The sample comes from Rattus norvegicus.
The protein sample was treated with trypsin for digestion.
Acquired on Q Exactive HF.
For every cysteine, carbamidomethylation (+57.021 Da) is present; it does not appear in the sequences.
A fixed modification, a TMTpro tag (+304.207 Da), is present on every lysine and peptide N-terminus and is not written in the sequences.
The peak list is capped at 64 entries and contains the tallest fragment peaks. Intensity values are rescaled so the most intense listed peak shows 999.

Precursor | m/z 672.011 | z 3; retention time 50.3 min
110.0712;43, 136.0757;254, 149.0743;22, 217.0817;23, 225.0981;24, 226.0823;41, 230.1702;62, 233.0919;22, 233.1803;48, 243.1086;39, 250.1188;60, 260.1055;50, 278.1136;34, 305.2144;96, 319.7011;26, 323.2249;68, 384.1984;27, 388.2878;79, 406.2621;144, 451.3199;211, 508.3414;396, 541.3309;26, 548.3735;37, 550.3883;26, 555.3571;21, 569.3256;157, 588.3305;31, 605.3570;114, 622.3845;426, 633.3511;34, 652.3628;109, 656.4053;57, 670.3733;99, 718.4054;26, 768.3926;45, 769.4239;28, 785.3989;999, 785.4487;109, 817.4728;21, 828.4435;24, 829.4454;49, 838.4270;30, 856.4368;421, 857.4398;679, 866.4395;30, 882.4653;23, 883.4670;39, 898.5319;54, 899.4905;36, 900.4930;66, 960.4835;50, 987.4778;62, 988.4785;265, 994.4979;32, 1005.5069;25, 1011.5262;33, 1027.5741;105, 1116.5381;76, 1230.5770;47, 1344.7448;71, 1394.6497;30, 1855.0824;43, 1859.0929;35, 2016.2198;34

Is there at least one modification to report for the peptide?
The answer is no.

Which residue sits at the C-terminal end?
K = lysine.

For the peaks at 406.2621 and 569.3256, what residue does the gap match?
Delta = 163.0635; match: tyrosine (Y) (residue mass 163.0633).

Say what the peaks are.
451.3199 -> y1 | 508.3414 -> y2 | 622.3845 -> y3 | 785.4487 -> y4 | 899.4905 -> y5 | 406.2621 -> b1 | 569.3256 -> b2 | 670.3733 -> b3 | 785.3989 -> b4 | 856.4368 -> b5 | 987.4778 -> b6 | 605.3570 -> y3-NH3 | 882.4653 -> y5-NH3 | 652.3628 -> b3-H2O | 838.4270 -> b5-H2O | 541.3309 -> a2 | 828.4435 -> a5 | 217.0817 -> internal TD | 243.1086 -> internal QN | 250.1188 -> internal NY-CO | 260.1055 -> internal MQ | 278.1136 -> internal NY | 136.0757 -> imm Y | 305.2144 -> intact tag

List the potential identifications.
{"TYTDAMQNYNGK": "very high, 99%"}

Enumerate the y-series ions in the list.
y1, y2, y3, y4 and y5.